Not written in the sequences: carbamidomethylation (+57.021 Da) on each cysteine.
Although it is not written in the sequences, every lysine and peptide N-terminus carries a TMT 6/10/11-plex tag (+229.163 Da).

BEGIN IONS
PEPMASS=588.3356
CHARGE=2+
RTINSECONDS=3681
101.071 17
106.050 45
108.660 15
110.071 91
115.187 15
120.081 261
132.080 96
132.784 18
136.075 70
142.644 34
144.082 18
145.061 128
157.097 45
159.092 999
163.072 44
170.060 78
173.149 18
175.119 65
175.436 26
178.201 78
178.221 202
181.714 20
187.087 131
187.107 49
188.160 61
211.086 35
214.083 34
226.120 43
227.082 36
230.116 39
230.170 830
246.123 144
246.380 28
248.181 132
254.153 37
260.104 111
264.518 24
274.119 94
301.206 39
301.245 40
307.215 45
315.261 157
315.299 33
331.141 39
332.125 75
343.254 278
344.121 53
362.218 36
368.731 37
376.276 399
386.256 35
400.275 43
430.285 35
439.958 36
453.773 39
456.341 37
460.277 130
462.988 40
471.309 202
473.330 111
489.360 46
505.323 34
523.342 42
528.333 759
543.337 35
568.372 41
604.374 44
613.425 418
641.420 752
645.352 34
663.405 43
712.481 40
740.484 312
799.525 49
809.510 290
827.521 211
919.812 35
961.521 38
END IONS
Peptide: LQGIVSWGS
Posterior probability: 65%
Alternative assignments: LQGLVSWGS (15%); IQGIVSWGS (15%)
I/L variants: identical fragment masses.
Measured neutral mass: 1174.657 Da
Fragment matches under the best match:
101.071  immonium Q
106.050  y1
145.061  y2-H2O
159.092  immonium W
163.072  y2
187.107  int(VS)
230.170  intact tag
246.123  int(SW-CO)
274.119  int(SW)
315.261  a1
331.141  y3-H2O
343.254  b1
471.309  b2
528.333  b3
613.425  a4
641.420  b4
740.484  b5
799.525  a6
809.510  b6-H2O
827.521  b6

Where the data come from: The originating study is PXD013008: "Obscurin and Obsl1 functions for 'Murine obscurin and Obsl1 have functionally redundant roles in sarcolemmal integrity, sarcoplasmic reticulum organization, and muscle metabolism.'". In terms of species, the sample is from Mus musculus. Recorded for this sample: run type: fraction series; material: soleus muscle. Proteolytic enzyme: trypsin. Peptides were fragmented with HCD and the spectra were recorded on LTQ Orbitrap Elite.